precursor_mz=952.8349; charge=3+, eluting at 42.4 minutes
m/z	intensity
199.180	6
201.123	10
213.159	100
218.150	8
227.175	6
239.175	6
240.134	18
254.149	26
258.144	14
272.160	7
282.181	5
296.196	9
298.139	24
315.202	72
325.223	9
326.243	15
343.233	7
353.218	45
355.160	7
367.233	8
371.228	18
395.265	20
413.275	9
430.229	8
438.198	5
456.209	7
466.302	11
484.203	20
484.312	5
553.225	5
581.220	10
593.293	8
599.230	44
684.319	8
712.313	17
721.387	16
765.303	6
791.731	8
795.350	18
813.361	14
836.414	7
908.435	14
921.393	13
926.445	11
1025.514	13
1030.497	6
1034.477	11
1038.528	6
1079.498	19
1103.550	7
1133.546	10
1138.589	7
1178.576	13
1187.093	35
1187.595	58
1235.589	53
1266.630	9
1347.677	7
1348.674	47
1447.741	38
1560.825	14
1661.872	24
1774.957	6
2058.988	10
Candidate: VIISAPAEGEDITIVLGVNEDKYDPAK (confident)
Chemical formula: C127H206N30O44 | Calculated monoisotopic mass: 2855.4804 Da | Precursor error: +0.9 ppm | Backbone bonds with an ion: 19 of 26 | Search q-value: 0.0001 | Species: Coprothermobacter proteolyticus | Stretches of unproven order: V1-I2, P6-E8, G9-D11, N19-E20, A26-K27
Marked peaks: [(199.180, "int II-CO"), (201.123, "y2-NH3"), (213.159, "b2"), (218.150, "y2"), (227.175, "int II"), (240.134, "int APA"), (254.149, "int ISA-H2O"), (272.160, "int ISA"), (298.139, "int PAE"), (315.202, "y3"), (326.243, "b3"), (355.160, "int PAEG"), (395.265, "b4-H2O"), (413.275, "b4"), (430.229, "y4"), (466.302, "b5-H2O"), (484.203, "int PAEGE"), (484.312, "b5"), (593.293, "y5"), (599.230, "int PAEGED"), (721.387, "y6"), (836.414, "y7"), (1038.528, "y19^2+"), (1079.498, "y9"), (1178.576, "y10"), (1187.093, "y22^2+"), (1187.595, "y22^2+ iso1"), (1235.589, "y11"), (1348.674, "y12"), (1447.741, "y13"), (1560.825, "y14"), (1661.872, "y15"), (1774.957, "y16")]

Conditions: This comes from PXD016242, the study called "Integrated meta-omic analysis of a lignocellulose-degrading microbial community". The sample: organism: SEM1b microbial consortium (Ruminiclostridium thermocellum, Coprothermobacter proteolyticus, Methanothermobacter thermautotrophicus and others); material: cells from culture; medium: spruce cellulose medium; time: 13 h. Enzymatic digestion was performed using trypsin. Spectra from Q Exactive, fragmentation method HCD.